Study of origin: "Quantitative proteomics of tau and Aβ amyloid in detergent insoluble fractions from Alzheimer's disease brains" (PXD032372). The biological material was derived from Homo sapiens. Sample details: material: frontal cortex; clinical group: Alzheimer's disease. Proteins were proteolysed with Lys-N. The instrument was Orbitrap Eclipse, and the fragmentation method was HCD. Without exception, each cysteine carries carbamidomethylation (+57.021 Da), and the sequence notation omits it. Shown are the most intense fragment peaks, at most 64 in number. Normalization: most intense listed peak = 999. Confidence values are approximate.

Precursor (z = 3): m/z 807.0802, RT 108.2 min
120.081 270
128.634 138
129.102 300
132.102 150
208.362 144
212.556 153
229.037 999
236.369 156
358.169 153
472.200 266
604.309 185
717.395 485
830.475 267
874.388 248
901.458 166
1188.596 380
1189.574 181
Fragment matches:
132.102	y1
604.309	b5
717.395	b6
830.475	b7
1188.596	b10
120.081	b2-H2O++
Shortlist:
#1 KQEAFLLNEDLGDSLDSVEALL	60%